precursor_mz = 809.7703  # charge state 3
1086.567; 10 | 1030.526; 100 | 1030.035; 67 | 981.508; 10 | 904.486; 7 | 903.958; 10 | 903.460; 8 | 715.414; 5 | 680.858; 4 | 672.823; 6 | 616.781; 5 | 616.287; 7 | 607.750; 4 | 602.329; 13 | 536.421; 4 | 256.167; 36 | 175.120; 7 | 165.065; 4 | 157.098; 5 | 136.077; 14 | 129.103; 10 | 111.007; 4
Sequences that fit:
1. GVVLPGVGAFRDAMDNLIAAGLDR (90%)
Mods: none; Elemental formula: C106H175N31O32S; Calculated mass: 2426.2740 Da; Share of listed intensity explained: 55%; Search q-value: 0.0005; From protein: Imidazole glycerol phosphate synthase subunit HisH (hisH, A0A1M6IUJ3); Residues: 40-63
Fragment matches:
y20^2 1030.035
b3 256.167
y6 602.329
y19^2 981.508
y21^2 1086.567
a2 129.103
y17^2 M+1 903.958
y17^2 903.460
b18-H2O^2 904.486
y1 175.120
b2 157.098
y7 715.414

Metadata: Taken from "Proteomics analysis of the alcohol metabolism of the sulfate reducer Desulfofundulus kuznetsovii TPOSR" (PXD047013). Sampled organism(s): Desulfofundulus sp. TPOSR. Conditions of this sample: strain: TPOSR (DSM 110707); genome: GCF_011393055.1; material: cells; treatment: lactate (20 mM) as electron donor; time: mid-exponential phase. Peptides were generated by digestion with trypsin. Recorded with HCD fragmentation (instrument: Orbitrap Exploris 480).